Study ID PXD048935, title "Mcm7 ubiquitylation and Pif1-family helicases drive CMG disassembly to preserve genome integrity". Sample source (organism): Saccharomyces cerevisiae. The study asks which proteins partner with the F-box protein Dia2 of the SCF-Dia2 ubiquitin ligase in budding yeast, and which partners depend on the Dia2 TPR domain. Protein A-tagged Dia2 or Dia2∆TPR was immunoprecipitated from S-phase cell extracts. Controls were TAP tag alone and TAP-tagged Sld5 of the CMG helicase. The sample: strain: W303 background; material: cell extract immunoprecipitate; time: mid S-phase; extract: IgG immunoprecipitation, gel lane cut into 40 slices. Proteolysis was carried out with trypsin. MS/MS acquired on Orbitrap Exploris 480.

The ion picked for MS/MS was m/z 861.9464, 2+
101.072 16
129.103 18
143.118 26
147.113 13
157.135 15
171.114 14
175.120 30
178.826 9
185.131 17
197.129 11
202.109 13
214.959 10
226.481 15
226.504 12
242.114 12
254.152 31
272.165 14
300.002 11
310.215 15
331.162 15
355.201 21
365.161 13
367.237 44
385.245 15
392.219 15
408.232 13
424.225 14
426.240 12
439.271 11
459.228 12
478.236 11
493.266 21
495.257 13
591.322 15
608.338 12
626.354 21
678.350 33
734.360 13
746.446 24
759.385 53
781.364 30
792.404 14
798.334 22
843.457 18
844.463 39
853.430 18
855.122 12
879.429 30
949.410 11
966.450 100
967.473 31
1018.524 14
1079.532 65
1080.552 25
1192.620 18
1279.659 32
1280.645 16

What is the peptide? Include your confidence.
{"ALSTASLISSNGQTSASK": 0.99}

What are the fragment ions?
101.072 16 immonium Q
129.103 18 y1-H2O
143.118 26 none
147.113 13 y1
157.135 15 a2
171.114 14 none
175.120 30 none
178.826 9 none
185.131 17 b2
197.129 11 none
202.109 13 none
214.959 10 none
226.481 15 none
226.504 12 none
242.114 12 none
254.152 31 b3-H2O
272.165 14 b3
300.002 11 none
310.215 15 none
331.162 15 none
355.201 21 b4-H2O
365.161 13 none
367.237 44 none
385.245 15 ASLI internal
392.219 15 y4
408.232 13 none
424.225 14 none
426.240 12 b5-H2O
439.271 11 none
459.228 12 none
478.236 11 none
493.266 21 y5
495.257 13 none
591.322 15 none
608.338 12 none
626.354 21 b7-H2O
678.350 33 y7
734.360 13 none
746.446 24 none
759.385 53 none
781.364 30 none
792.404 14 y8
798.334 22 none
843.457 18 none
844.463 39 b9
853.430 18 precursor-NH3++
855.122 12 none
879.429 30 y9
949.410 11 y10-NH3
966.450 100 y10
967.473 31 none
1018.524 14 none
1079.532 65 y11
1080.552 25 none
1192.620 18 y12
1279.659 32 y13
1280.645 16 none

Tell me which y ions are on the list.
y1, y4, y5, y7, y8, y9, y10, y11, y12 and y13.

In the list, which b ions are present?
b2, b3 and b9.